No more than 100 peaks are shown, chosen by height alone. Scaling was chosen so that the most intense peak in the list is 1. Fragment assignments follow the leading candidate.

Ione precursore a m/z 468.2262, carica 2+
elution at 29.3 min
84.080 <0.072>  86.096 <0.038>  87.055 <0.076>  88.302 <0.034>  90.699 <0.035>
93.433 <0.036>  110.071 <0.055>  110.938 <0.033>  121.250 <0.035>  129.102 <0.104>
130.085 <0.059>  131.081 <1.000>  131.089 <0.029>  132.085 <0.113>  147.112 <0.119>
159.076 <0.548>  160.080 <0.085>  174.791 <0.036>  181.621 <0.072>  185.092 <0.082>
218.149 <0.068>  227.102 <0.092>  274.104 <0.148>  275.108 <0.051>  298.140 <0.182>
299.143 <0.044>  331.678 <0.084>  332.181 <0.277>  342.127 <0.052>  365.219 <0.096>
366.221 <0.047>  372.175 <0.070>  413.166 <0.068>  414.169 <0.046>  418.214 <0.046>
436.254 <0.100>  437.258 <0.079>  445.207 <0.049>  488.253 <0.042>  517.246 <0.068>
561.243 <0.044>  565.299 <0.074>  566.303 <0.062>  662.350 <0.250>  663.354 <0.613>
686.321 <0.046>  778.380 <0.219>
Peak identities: a2 = 131.081; b2 = 159.076; y6 = 662.350; internal PEA = 298.140; b3 = 274.104; y1 = 147.112; a2 M+1 = 132.085; y1-H2O = 129.102; y4 = 436.254; y3 = 365.219; internal PE = 227.102; b2 M+1 = 160.080; y6(2+) = 331.678; y5 = 565.299; K-NH3 immonium = 84.080; internal ADPE = 413.166; y2 = 218.149; y1-NH3 = 130.085; internal DPE = 342.127; b3 M+1 = 275.108; internal PEAF = 445.207; y3 M+1 = 366.221; internal PEA M+1 = 299.143
Likeliest peptide: SADPEAFAK
Estimated confidence: very high
Elemental formula: C41H62N10O15; Theoretical neutral mass: 934.4396 Da; Precursor mass error: -1.9 ppm; Intensity explained: 62%; Backbone bonds with an ion: 7 of 8; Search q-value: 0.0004; From protein: Chlorophyll a-b binding protein 3, chloroplastic (LHCB3, Q9S7M0); Organism: Arabidopsis thaliana; Peptide ends: one end was not made by the enzyme

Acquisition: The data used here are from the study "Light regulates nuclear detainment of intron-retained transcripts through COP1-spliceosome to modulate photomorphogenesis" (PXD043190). The sample comes from Arabidopsis thaliana. The study asks how light and the E3 ligase COP1 control intron retention and nuclear detainment of intron-retained transcripts through the spliceosome during Arabidopsis seedling photomorphogenesis. For this proteomics part, tagged dominant cop1-6 suppressor proteins (DCS1–DCS6) were immunoprecipitated from overexpression lines, and co-purified proteins were identified to define the DCS interactomes and their links to the spliceosome. Recorded for this sample: genotype: DCS2 overexpression (YFP tag); treatment: immunoprecipitation bait DCS2 (YFP tag). Protease used: trypsin. Run on Orbitrap Fusion, fragmented with HCD.